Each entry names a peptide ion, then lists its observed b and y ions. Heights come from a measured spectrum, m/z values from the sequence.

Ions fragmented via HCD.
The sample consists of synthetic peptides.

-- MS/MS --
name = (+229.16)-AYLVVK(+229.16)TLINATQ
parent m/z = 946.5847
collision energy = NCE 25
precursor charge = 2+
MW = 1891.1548
#m/z;Height (%);ion
147.076;9;y(1)
248.124;9;y(2)
301.207;13;b(1)
433.204;12;y(4)
464.271;14;b(2)
546.288;6;y(5)
566.878;10;b(6)++
577.355;17;b(3)
617.402;11;b(7)++
673.944;31;b(8)++
676.423;22;b(4)
730.486;55;b(9)++
760.420;7;y(7)
775.492;17;b(5)
787.508;34;b(10)++
823.026;62;b(11)++
873.550;100;b(12)++
1117.678;10;y(8)
1132.749;7;b(6)
1216.746;10;y(9)
1315.815;8;y(10)
1346.881;7;b(8)
1459.965;11;b(9)

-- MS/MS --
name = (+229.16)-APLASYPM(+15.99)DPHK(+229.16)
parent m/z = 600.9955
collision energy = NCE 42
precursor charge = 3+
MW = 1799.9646
#m/z;Height (%);ion
257.171;100;y(2)++
301.207;73;b(1)
305.697;65;y(3)++
363.211;3;y(4)++
376.276;99;y(1)
398.260;8;b(2)
436.729;3;y(5)++
485.255;5;y(6)++
511.344;28;b(3)
513.335;41;y(2)
582.381;40;b(4)
610.387;71;y(3)
669.413;43;b(5)
725.414;4;y(4)
832.477;10;b(6)

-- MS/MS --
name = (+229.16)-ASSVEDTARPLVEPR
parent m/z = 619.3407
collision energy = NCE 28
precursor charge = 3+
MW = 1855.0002
#m/z;Height (%);ion
175.119;6;y(1)
272.172;100;y(2)
301.207;3;b(1)
355.713;2;y(6)++
388.239;1;b(2)
475.271;2;b(3)
519.806;32;y(9)++
573.801;9;b(9)++
577.320;8;y(10)++
678.870;2;b(11)++
703.382;4;b(5)
710.420;8;y(6)
728.404;6;b(12)++
778.407;2;y(14)++
792.925;79;b(13)++
818.409;12;b(6)
841.452;2;b(14)++

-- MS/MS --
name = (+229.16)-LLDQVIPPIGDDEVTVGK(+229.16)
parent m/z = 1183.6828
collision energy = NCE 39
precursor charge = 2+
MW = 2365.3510
#m/z;Height (%);ion
343.254;33;b(1)
376.276;14;y(1)
433.297;41;y(2)
456.338;18;b(2)
532.366;16;y(3)
571.365;86;b(3)
633.413;25;y(4)
679.872;2;y(11)++
699.424;100;b(4)
728.398;16;y(12)++
732.482;10;y(5)
798.492;98;b(5)
861.524;13;y(6)
911.576;44;b(6)
976.551;9;y(7)
1091.578;2;y(8)
1148.600;8;y(9)
1261.684;3;y(10)
1358.736;9;y(11)
1455.789;33;y(12)
1568.873;2;y(13)

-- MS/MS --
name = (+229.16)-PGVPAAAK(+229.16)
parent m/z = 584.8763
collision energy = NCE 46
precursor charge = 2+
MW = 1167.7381
#m/z;Height (%);ion
376.276;42;y(1)
384.244;100;b(2)
447.313;23;y(2)
483.313;50;b(3)
518.350;24;y(3)
589.387;15;y(4)
651.403;10;b(5)
686.440;86;y(5)
722.440;5;b(6)
785.508;4;y(6)
842.530;3;y(7)

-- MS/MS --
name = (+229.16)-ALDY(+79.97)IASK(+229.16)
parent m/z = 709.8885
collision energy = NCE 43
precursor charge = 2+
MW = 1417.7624
#m/z;Height (%);ion
301.207;89;b(1)
376.276;40;y(1)
414.291;31;b(2)
463.308;41;y(2)
529.318;100;b(3)
534.345;44;y(3)
647.429;13;y(4)
772.348;28;b(4)
885.432;12;b(5)
890.459;9;y(5)
956.469;7;b(6)
1005.486;4;y(6)
1043.501;2;b(7)
1118.570;4;y(7)

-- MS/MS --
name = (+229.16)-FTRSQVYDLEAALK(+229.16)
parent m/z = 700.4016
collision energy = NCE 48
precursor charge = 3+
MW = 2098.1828
#m/z;Height (%);ion
317.697;19;b(3)++
361.213;11;b(4)++
376.276;94;y(1)
377.239;31;b(1)
425.243;19;b(5)++
474.777;9;b(6)++
478.286;20;b(2)
489.360;40;y(2)
556.309;8;b(7)++
560.397;25;y(3)
613.822;100;b(8)++
631.434;19;y(4)
634.387;6;b(3)
670.364;10;b(9)++
721.419;25;b(4)
734.885;11;b(10)++
760.477;6;y(5)
849.478;5;b(5)
873.561;4;y(6)
948.546;2;b(6)
1111.610;2;b(7)
1226.637;15;b(8)

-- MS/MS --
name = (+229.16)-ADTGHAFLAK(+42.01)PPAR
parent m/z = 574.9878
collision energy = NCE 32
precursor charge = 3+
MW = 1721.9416
#m/z;Height (%);ion
175.119;5;y(1)
220.634;2;y(4)++
301.207;1;b(1)
305.687;2;y(5)++
343.209;4;y(3)
356.185;100;b(5)++
391.703;92;b(6)++
416.234;12;b(2)
440.262;48;y(4)
465.238;47;b(7)++
517.282;3;b(3)
521.780;17;b(8)++
557.298;7;b(9)++
574.303;43;b(4)
610.367;19;y(5)
642.351;7;b(10)++
654.365;2;y(12)++
681.404;49;y(6)
711.362;8;b(5)
782.399;4;b(6)
794.488;32;y(7)
929.468;2;b(7)
941.557;29;y(8)
1012.594;15;y(9)
1042.552;1;b(8)
1113.589;2;b(9)

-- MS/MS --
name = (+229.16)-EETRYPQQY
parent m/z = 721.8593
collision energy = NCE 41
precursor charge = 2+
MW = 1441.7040
#m/z;Height (%);ion
182.081;22;y(1)
310.140;25;y(2)
359.213;81;b(1)
373.206;75;b(4)++
438.198;9;y(3)
454.737;6;b(5)++
488.255;100;b(2)
503.264;9;b(6)++
535.251;69;y(4)
567.293;28;b(7)++
589.303;56;b(3)
631.322;19;b(8)++
698.314;25;y(5)
745.404;19;b(4)
854.416;19;y(6)
955.463;97;y(7)
1005.520;9;b(6)
1084.506;53;y(8)
1133.579;16;b(7)

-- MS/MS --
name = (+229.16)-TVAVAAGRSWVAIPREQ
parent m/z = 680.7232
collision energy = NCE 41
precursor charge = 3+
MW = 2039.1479
#m/z;Height (%);ion
147.076;19;y(1)
276.119;7;y(2)
331.218;53;b(1)
430.286;41;b(2)
432.220;5;y(3)
478.298;33;b(8)++
501.323;86;b(3)
521.814;9;b(9)++
529.273;78;y(4)
600.392;70;b(4)
614.854;29;b(10)++
642.357;22;y(5)
664.388;51;b(11)++
671.429;59;b(5)
699.906;100;b(12)++
713.394;63;y(6)
720.889;9;y(13)++
742.466;35;b(6)
756.448;23;b(13)++
770.423;7;y(14)++
799.488;9;b(7)
804.975;5;b(14)++
805.942;14;y(15)++
812.462;35;y(7)
855.476;16;y(16)++
998.542;17;y(8)
1085.574;25;y(9)
1241.675;4;y(10)
1327.768;7;b(11)
1398.806;4;b(12)